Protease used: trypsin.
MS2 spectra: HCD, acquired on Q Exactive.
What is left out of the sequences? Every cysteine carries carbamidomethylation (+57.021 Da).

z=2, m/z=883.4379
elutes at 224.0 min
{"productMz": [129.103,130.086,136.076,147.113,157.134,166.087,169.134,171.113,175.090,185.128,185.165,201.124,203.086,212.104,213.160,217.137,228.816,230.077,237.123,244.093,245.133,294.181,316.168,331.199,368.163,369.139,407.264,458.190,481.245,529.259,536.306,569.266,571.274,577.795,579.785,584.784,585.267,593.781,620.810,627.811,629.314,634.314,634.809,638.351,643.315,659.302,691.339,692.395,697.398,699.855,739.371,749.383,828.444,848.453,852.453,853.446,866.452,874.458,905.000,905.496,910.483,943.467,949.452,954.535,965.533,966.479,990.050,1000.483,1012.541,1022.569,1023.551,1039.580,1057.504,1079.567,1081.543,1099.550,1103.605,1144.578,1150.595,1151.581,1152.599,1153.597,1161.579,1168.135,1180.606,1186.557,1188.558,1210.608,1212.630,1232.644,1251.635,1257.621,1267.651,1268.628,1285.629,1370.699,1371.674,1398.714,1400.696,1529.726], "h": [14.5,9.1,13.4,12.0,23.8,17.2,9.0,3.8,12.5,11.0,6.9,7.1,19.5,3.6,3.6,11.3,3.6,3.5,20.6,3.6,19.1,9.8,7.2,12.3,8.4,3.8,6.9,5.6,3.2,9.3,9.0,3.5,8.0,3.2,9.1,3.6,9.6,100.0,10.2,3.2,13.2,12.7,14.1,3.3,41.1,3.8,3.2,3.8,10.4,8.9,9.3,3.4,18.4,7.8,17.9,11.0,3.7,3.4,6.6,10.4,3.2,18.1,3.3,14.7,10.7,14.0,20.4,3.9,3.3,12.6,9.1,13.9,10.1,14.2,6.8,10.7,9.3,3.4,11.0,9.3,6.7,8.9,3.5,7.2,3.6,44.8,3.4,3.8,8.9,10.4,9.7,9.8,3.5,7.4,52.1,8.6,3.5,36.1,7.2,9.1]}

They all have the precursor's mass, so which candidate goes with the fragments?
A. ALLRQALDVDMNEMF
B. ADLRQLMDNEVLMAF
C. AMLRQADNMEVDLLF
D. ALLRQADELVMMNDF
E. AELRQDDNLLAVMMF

B, namely ADLRQLMDNEVLMAF. Match counts for b and y ions: 2 for A, 16 for B, 3 for C, 2 for D and 1 for E.

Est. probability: 0.99
Fragment assignments:
b10^2: 593.78
b11: 1285.63
b10: 1186.56
b11^2: 643.32
b12: 1398.71
y2: 237.12
internal MA: 203.09
internal LM: 245.13
b7: 828.44
b8: 943.47
y1: 166.09
b11-NH3^2: 634.81
b11-H2O^2: 634.31
internal MA-CO: 175.09
internal LM-CO: 217.14
b6: 697.40
b9: 1057.50
a11: 1257.62
b10-NH3^2: 585.27
b9^2: 529.26
b13: 1529.73
b12^2: 699.86
y3: 368.16
internal LMA: 316.17
internal VL-CO: 185.17
internal DNEV: 458.19
b10-H2O^2: 584.78
internal VL: 213.16
internal NE: 244.09
internal DN: 230.08
y4: 481.25
y6-H2O: 691.34